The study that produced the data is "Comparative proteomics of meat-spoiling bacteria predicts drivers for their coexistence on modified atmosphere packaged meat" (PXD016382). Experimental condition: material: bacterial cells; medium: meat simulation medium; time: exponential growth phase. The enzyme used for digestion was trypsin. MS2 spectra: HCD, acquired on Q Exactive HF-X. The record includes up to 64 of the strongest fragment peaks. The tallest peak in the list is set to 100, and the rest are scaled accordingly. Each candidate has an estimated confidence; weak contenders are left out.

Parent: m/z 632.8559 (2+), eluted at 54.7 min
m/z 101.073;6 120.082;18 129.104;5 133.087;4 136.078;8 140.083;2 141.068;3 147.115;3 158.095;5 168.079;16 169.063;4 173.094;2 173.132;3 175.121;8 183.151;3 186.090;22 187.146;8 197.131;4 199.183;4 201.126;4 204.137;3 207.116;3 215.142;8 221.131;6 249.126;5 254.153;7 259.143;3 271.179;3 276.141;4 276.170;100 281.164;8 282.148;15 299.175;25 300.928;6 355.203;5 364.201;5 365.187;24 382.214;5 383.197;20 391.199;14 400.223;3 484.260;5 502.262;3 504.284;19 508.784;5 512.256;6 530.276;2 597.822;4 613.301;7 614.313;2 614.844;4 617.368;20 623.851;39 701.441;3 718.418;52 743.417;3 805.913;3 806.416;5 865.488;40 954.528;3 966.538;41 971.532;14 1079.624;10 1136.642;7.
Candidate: QGLTFTIIDTR
ID confidence: 99%
Calculated mass: 1263.6823 Da
Mass error: +11.8 ppm
Intensity explained: 79%
Bonds covered: 10 of 10
Peak assignments:
m/z 101.073;6[a1] 120.082;18[immonium F] 129.104;5[unassigned] 133.087;4[unassigned] 136.078;8[unassigned] 140.083;2[unassigned] 141.068;3[unassigned] 147.115;3[unassigned] 158.095;5[a2] 168.079;16[b2-H2O] 169.063;4[b2-NH3] 173.094;2[unassigned] 173.132;3[unassigned] 175.121;8[y1] 183.151;3[unassigned] 186.090;22[b2] 187.146;8[internal LT-CO] 197.131;4[internal LT-H2O] 199.183;4[unassigned] 201.126;4[unassigned] 204.137;3[unassigned] 207.116;3[unassigned] 215.142;8[internal LT] 221.131;6[internal TF-CO] 249.126;5[internal TF] 254.153;7[unassigned] 259.143;3[y2-NH3] 271.179;3[a3] 276.141;4[unassigned] 276.170;100[y2] 281.164;8[b3-H2O] 282.148;15[b3-NH3] 299.175;25[b3] 300.928;6[unassigned] 355.203;5[unassigned] 364.201;5[unassigned] 365.187;24[unassigned] 382.214;5[b4-H2O] 383.197;20[b4-NH3] 391.199;14[y3] 400.223;3[b4] 484.260;5[unassigned] 502.262;3[unassigned] 504.284;19[y4] 508.784;5[unassigned] 512.256;6[unassigned] 530.276;2[unassigned] 597.822;4[unassigned] 613.301;7[unassigned] 614.313;2[unassigned] 614.844;4[unassigned] 617.368;20[y5] 623.851;39[precursor-H2O²⁺] 701.441;3[unassigned] 718.418;52[y6] 743.417;3[b7-H2O] 805.913;3[unassigned] 806.416;5[unassigned] 865.488;40[y7] 954.528;3[unassigned] 966.538;41[y8] 971.532;14[b9-H2O] 1079.624;10[y9] 1136.642;7[y10].